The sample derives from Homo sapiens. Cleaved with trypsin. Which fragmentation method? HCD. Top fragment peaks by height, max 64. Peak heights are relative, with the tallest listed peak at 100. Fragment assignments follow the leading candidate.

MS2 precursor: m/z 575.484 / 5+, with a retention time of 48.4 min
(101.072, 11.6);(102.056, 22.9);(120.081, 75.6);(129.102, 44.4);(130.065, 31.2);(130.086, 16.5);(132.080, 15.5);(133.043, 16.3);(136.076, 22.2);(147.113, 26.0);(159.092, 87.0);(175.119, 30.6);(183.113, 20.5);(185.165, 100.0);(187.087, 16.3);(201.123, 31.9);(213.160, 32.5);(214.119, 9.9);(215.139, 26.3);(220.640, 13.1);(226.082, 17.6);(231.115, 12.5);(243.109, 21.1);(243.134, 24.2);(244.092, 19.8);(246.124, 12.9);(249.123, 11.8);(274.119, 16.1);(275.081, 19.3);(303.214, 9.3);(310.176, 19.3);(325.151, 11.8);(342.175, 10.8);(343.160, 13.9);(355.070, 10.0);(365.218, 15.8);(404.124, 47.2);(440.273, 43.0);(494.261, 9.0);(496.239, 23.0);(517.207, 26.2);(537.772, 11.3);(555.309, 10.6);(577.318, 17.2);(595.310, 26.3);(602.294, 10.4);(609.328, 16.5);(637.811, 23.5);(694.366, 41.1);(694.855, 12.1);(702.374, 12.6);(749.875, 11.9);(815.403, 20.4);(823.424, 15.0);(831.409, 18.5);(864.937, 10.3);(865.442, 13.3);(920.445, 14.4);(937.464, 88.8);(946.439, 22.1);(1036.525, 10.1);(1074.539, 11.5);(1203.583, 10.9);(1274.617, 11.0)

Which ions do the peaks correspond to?
mz,ion
175.119,y1
303.214,y2
440.273,y3
220.640,y3^2
702.374,y5
831.409,y6
946.439,y7
1074.539,y8
537.772,y8^2
1203.583,y9
602.294,y9^2
1274.617,y10
637.811,y10^2
815.403,y13^2
864.937,y14^2
275.081,b2
404.124,b3
517.207,b4
749.875,y12-NH3^2
920.445,y15-H2O^2
133.043,a1
325.151,internal EVN-H2O
342.175,internal VNQ
343.160,internal EVN
101.072,immonium Q
102.056,immonium E
120.081,immonium F
159.092,immonium W
865.442,y14^2 13C

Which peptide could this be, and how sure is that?
C[Carbamidomethyl]NELLSWLEVNQLAEKDEFDHKR (prob. 99%)

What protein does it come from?
Heat shock 70 kDa protein 1-like (HSPA1L, P34931), residues 576 to 598.

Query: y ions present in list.
y1, y2, y3, y5, y6, y7, y8, y9, y10, y13 and y14.

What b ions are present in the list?
b2, b3 and b4.